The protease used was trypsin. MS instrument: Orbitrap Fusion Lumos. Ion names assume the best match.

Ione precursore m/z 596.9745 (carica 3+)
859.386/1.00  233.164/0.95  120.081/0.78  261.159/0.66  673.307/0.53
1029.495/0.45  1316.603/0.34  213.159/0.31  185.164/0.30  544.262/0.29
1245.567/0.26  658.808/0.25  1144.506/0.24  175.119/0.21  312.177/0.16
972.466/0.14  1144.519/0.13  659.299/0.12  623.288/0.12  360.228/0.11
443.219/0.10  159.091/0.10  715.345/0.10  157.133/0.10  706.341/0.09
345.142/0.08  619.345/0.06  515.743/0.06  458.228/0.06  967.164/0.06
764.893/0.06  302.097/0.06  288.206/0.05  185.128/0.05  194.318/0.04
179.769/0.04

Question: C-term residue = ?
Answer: Arginine, written R.

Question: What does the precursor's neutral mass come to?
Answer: A neutral mass of 1787.902 Da follows from (m/z − 1.00728) × 3.

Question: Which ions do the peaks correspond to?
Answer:
- y1 +R, 175.119
- y2 +H, 312.177
- y3 +M, 443.219
- y4 +T, 544.262
- y5 +E, 673.307
- y6 +W, 859.386
- y7 +L, 972.466
- y8 +G, 1029.495
- y9 +D, 1144.519
- y10 +T, 1245.567
- y10^2+, 623.288
- y11 +A, 1316.603
- y11^2+, 658.808
- y12^2+ +L, 715.345
- b2 +FL, 261.159
- b3 +V, 360.228
- y12-18^2+, 706.341
- a2, 233.164
- internal LA-28, 157.133
- internal LA, 185.128
- internal LV-28, 185.164
- internal LV, 213.159
- internal ATDG, 345.142
- imm. F, 120.081
- imm. W, 159.091

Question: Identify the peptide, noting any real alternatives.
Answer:
#1 FLVLATDGLWETMHR	0.99

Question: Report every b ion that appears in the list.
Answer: b2 and b3.